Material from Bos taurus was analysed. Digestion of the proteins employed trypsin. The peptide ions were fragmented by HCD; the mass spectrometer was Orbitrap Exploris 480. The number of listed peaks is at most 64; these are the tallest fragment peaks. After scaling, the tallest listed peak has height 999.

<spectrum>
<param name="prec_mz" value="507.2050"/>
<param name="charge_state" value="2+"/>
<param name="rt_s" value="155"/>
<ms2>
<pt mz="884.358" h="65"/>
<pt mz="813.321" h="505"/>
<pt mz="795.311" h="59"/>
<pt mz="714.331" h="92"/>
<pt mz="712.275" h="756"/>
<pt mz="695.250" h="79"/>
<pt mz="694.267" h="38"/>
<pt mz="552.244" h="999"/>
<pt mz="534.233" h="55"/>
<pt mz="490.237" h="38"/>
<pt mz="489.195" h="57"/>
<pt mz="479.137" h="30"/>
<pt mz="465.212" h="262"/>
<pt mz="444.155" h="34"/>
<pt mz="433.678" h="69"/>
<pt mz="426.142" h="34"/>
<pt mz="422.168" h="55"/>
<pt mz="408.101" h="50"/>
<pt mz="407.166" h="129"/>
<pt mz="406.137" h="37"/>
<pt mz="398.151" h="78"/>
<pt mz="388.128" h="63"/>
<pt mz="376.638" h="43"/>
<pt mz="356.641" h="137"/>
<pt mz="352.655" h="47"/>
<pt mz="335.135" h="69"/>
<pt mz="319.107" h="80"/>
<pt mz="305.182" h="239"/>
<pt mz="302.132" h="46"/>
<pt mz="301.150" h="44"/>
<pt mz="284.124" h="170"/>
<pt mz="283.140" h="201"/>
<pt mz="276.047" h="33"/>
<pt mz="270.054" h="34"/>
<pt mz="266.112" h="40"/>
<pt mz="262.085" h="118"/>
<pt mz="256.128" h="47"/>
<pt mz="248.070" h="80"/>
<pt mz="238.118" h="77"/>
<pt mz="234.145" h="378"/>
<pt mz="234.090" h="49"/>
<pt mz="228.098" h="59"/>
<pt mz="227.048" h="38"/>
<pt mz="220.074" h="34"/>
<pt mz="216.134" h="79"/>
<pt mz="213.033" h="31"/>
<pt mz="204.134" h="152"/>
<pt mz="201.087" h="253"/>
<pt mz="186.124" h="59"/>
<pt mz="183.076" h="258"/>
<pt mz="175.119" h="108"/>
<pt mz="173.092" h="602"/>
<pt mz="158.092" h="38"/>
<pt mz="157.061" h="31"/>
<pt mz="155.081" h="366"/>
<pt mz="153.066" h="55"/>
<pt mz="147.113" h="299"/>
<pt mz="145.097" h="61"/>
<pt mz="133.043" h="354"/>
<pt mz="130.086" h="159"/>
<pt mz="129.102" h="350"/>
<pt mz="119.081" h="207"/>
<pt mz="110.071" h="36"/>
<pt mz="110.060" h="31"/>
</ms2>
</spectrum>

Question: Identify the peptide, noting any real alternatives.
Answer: EATC[Carbamidomethyl]SC[Carbamidomethyl]ASK
Assignment confidence: 0.99

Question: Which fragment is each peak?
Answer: {"129.102": "y1-H2O", "130.086": "y1-NH3", "133.043": "imm. C(cam)", "147.113": "y1", "173.092": "a2", "183.076": "b2-H2O", "201.087": "b2", "216.134": "y2-H2O", "220.074": "int C[Carbamidomethyl]S-CO", "234.090": "int TC[Carbamidomethyl]-CO", "234.145": "y2", "248.070": "int C[Carbamidomethyl]S", "262.085": "int TC[Carbamidomethyl]", "284.124": "b3-H2O", "302.132": "b3", "305.182": "y3", "319.107": "int SC[Carbamidomethyl]A", "356.641": "y6++", "406.137": "int SC[Carbamidomethyl]AS", "407.166": "y7++", "408.101": "int C[Carbamidomethyl]SC[Carbamidomethyl]", "433.678": "y8-H2O++", "444.155": "b4-H2O", "465.212": "y4", "479.137": "int C[Carbamidomethyl]SC[Carbamidomethyl]A", "534.233": "y5-H2O", "552.244": "y5", "694.267": "y6-H2O", "695.250": "y6-NH3", "712.275": "y6", "795.311": "y7-H2O", "813.321": "y7", "884.358": "y8"}

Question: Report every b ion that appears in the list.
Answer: b2 and b3.